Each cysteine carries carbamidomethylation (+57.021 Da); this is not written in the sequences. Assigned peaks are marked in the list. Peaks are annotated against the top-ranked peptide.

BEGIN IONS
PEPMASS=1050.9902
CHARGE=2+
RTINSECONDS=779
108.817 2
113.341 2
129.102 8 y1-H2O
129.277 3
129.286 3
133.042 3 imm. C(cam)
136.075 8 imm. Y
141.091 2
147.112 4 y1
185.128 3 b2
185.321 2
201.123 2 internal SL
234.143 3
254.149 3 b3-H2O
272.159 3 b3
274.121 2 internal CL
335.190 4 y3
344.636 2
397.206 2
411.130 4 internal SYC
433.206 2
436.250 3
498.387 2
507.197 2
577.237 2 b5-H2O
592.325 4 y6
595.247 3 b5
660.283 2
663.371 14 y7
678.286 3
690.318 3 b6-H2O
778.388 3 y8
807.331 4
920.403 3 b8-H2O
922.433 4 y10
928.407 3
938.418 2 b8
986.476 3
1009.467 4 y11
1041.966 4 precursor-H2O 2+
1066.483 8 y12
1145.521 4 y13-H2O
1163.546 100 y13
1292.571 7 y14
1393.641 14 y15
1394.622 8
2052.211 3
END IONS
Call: IASYCLTEPGSGSDAGSLSTK
Conf.: 99%
Formula: C87H141N23O35S | Calculated mass: 2099.9681 Da | Precursor error: -1.1 ppm | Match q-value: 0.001 | From protein: Isobutyryl-CoA dehydrogenase, mitochondrial (acad8, Q54IM8) | Position in protein: 153-173 | Species: Dictyostelium discoideum | Observed mass: 2099.966 Da

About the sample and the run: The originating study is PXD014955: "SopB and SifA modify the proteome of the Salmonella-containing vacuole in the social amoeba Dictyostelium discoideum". The study covers Dictyostelium discoideum and Salmonella enterica subsp. enterica serovar Typhimurium str. 14028S. Experimental condition: fraction: gel slice 6. The enzyme used for digestion was trypsin. Instrument = Q Exactive; fragmentation = HCD.